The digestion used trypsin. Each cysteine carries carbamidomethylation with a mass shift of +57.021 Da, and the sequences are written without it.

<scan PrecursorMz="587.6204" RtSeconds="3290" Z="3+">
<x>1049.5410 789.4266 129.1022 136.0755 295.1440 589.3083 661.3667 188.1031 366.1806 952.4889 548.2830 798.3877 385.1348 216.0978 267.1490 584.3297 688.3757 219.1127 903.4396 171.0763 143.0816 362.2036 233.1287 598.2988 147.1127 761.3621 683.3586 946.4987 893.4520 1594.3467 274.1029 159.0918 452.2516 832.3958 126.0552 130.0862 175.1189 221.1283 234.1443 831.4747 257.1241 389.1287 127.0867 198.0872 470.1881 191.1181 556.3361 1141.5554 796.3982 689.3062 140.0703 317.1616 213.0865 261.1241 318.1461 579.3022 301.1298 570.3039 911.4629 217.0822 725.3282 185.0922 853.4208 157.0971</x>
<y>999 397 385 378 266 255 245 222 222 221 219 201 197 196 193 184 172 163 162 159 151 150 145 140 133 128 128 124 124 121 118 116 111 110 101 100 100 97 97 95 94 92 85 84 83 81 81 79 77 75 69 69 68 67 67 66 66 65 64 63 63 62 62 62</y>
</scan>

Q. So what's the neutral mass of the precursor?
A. Using (m/z − 1.00728) × 3, the mass is 1759.839 Da.

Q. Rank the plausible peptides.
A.
1. NTFFAMPYTVHYAAK (firm)

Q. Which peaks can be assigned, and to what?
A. 129.1022: y1-H2O; 130.0862: y1-NH3; 136.0755: Y immonium; 147.1127: y1; 188.1031: a2; 198.0872: b2-H2O; 216.0978: b2; 366.1806: int(FFA); 452.2516: y4; 589.3083: y5; 598.2988: int(PYTVH); 688.3757: y6; 761.3621: int(PYTVHY); 789.4266: y7; 952.4889: y8; 1049.5410: y9

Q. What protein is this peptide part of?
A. Presequence protease, mitochondrial (A0A3Q0KP01), residues 813 to 827 (shared; other genes: 1).

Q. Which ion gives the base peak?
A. m/z 1049.5410 is assigned as y9, that is, the last 9 residues (PYTVHYAAK), charge 1+.